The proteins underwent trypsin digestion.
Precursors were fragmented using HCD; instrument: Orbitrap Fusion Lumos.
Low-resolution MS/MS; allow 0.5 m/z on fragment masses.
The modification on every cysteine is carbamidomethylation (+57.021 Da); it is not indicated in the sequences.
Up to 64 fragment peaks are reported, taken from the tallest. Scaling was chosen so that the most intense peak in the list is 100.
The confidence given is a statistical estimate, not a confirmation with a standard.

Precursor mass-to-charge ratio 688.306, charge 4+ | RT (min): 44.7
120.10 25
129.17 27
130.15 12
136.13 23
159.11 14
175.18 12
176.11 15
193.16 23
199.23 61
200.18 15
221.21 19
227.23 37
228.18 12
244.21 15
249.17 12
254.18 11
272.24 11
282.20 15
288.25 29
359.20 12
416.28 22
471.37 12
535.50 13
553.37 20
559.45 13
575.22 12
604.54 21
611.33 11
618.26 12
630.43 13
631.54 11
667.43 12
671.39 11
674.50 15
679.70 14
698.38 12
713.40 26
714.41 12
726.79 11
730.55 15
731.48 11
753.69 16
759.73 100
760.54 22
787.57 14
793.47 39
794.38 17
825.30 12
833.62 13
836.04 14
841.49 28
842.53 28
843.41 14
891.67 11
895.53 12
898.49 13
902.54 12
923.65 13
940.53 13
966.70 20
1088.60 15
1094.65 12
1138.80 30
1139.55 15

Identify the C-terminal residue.
That is arginine (R).

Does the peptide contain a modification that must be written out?
No, there is none to report.

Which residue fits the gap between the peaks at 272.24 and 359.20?
The distance between the peaks is 86.96, which fits the residue mass of serine (S), 87.03.

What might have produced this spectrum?
ILFTPSCHENGFYDEVQCHGSPR
Confidence in the match: high, 99%

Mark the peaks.
y(1) 175.18
y(2) 272.24
y(3) 359.20
y(4) 416.28
y(5) 553.37
y(6) 713.40
y(8) 940.53
y(9)++ 535.50
y(11)++ 674.50
y(14)++ 833.62
y(16)++ 966.70
y(19)++ 1138.80
y(19)+++ 759.73
y(20)+++ 793.47
b(2) 227.23
y(2)-H2O 254.18
a(2) 199.23
y(7) or b(14)++ 841.49
Imm-F 120.10
Imm-Y 136.13
y(6) 13C 714.41

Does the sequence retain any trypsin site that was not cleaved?
Missed cleavages: none.